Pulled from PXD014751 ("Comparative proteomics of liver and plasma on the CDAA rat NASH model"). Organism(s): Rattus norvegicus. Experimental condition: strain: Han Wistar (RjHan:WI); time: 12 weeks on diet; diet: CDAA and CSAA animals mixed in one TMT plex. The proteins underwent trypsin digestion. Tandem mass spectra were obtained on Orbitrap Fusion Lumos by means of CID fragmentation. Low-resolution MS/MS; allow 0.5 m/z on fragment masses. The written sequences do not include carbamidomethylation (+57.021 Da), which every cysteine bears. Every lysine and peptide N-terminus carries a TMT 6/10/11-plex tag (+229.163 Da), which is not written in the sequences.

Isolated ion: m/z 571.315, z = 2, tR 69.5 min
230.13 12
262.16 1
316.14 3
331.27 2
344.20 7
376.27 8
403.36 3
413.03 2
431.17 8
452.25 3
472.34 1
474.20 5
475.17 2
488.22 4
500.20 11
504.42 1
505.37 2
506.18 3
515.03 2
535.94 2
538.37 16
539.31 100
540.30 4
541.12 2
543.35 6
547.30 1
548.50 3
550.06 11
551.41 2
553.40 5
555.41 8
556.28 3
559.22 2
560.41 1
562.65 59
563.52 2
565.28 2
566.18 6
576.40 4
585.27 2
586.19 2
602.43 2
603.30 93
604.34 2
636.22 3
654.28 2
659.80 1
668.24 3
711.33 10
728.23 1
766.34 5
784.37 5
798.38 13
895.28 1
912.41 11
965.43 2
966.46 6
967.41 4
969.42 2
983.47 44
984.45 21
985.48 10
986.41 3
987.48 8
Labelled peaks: y1 +K (376.27), y2 +Y (539.31), y3 +D (654.28), y4 +G (711.33), y5 +S (798.38), b2 +GG (344.20), b3 +S (431.17), b4 +G (488.22), b5 +D (603.30), b6 +Y (766.34), a2 (316.14), a3 (403.36), precursor-18(2+) (562.65), y2+i (540.30), b5+i (604.34)
Peptide matches:
1) GGSGDYK	0.98
Mods: only the fixed ones
Chemical formula: C44[13C]8H82N10[15N]2O16
Theoretical neutral mass: 1140.6181 Da
Explained intensity: 56%
Backbone bonds with an ion: 5 of 6
Protein match: Complement C1q subcomponent subunit B (C1qb, P31721)
Residues: 109-115
Neutral mass: 1140.615 Da